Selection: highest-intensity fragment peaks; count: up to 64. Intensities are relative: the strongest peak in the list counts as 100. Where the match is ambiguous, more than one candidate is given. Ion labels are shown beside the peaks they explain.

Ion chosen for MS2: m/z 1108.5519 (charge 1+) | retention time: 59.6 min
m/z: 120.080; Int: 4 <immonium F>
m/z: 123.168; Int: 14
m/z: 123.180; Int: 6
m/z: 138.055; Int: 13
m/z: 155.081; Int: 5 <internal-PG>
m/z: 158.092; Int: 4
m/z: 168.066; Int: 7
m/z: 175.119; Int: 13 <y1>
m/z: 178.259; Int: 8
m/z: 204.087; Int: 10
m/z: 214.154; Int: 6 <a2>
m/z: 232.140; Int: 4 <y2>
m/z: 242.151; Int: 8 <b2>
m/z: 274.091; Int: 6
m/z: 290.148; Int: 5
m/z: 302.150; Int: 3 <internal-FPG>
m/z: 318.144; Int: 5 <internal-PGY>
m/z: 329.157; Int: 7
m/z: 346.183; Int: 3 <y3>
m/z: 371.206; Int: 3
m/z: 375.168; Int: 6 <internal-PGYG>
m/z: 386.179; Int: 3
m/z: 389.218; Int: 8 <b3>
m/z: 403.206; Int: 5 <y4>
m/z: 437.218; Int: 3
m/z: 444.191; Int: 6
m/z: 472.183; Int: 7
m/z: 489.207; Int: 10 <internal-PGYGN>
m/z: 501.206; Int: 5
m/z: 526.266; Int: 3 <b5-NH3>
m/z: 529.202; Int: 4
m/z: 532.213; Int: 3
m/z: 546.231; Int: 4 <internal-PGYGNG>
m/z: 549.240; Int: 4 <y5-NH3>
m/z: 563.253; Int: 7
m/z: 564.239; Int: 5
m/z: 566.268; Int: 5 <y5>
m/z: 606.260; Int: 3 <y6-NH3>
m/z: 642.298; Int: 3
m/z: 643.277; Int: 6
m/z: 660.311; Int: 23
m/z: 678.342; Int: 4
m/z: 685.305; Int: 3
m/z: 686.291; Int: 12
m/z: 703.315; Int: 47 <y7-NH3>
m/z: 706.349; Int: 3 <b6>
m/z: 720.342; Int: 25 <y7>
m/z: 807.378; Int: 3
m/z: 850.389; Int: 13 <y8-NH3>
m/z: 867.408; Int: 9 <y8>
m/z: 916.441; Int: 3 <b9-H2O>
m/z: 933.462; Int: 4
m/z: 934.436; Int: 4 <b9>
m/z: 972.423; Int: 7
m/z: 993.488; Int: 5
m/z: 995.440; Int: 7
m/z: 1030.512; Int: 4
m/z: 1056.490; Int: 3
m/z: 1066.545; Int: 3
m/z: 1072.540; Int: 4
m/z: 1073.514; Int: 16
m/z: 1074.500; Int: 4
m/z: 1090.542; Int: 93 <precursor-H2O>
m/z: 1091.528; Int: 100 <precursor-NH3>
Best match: QLFPGYGNGR, 0.99
Modifications: none | Molecular formula: C50H73N15O14 | Theoretical neutral mass: 1107.5461 Da | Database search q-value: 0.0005 | Observed mass: 1107.545 Da

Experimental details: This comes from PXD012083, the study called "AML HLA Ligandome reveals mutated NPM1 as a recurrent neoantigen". Species: Homo sapiens. Recorded for this sample: clinical group: acute myeloid leukemia; extract: HLA-bound peptides (immunoprecipitation). Digestion: none; peptides measured without protease treatment. MS2 fragmentation method: HCD.